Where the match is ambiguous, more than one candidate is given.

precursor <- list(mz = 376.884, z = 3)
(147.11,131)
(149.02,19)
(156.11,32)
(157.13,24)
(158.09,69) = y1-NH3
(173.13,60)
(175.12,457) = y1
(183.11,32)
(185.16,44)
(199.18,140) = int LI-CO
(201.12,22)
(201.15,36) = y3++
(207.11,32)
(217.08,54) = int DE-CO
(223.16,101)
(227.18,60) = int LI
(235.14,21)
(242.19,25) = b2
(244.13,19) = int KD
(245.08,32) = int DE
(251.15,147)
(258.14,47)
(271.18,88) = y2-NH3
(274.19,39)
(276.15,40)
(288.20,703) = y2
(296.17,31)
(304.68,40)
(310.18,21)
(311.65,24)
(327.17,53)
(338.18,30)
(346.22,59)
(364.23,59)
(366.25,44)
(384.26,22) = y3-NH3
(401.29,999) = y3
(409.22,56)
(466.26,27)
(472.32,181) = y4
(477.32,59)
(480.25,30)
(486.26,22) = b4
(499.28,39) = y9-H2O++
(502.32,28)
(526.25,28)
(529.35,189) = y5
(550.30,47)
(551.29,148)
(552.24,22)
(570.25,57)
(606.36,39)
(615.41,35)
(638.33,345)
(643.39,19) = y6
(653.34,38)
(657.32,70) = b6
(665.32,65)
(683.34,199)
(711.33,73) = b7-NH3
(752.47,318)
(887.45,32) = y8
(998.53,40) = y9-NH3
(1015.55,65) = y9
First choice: LKDENGALIR
Estimated probability: 0.99
Monoisotopic mass: 1127.6299 Da; Cleavages seen: 8 of 9; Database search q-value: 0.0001; Order taken from the database: D3-E4

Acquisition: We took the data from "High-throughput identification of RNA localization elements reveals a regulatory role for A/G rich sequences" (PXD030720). Sample source (organism): Mus musculus. The sample: material: RNA pull-down eluate from differentiated neuronal cell lysate; extract: desthiobiotinylated RNA affinity purification. The proteins underwent trypsin digestion. The experiment used Q Exactive HF as its mass spectrometer. The peak lists were processed by MaxQuant, which moves fragments of known charge to their 1+ m/z.